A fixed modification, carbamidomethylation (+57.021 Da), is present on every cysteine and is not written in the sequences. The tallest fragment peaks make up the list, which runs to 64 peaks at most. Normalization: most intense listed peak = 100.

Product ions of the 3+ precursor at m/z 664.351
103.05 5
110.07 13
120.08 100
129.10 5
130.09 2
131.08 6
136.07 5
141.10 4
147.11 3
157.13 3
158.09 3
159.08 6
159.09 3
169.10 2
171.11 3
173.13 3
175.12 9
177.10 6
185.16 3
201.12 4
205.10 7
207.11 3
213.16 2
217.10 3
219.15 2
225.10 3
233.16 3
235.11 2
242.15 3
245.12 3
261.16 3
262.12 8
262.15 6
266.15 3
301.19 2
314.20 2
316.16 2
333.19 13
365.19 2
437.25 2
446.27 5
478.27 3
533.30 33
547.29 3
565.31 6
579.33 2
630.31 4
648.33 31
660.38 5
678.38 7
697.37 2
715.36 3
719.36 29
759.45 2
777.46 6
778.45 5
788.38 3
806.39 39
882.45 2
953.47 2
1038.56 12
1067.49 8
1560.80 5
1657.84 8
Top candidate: IGAVHSLVFGGFSADSLASR
Certainty: 99%
Calculated monoisotopic mass: 1990.0272 Da
Share of listed intensity explained: 84%
Backbone bonds with an ion: 16 of 19
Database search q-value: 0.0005
Order not fixed by the main ion series: I1-G2, V4-H5
Fragment ions: 175.12 = y1, 262.15 = y2, 333.19 = y3, 446.27 = y4, 533.30 = y5, 648.33 = y6, 719.36 = y7, 806.39 = y8, 953.47 = y9, 1067.49 = y11, 171.11 = b2, 242.15 = b3, 478.27 = b5, 565.31 = b6, 678.38 = b7, 777.46 = b8, 1038.56 = b11, 158.09 = y1-NH3, 245.12 = y2-NH3, 316.16 = y3-NH3, 788.38 = y8-H2O, 547.29 = b6-H2O, 660.38 = b7-H2O, 759.45 = b8-H2O, 131.08 = internal SA-CO, 159.08 = internal SA, 173.13 = internal SL-CO, 177.10 = internal FG-CO, 185.16 = internal LV-CO, 201.12 = internal SL, 205.10 = internal FG, 207.11 = internal FS-CO, 213.16 = internal LV, 217.10 = internal FS-H2O, 225.10 = internal HS, 235.11 = internal FS, 262.12 = internal FGG, 365.19 = internal GAVH, 437.25 = internal VHSL, 110.07 = Imm-H, 120.08 = Imm-F

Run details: Proteins were cut into peptides with trypsin. The instrument was Q Exactive. These are deconvoluted peaks, so an ion of higher charge, the precursor included, can appear at its 1+ m/z.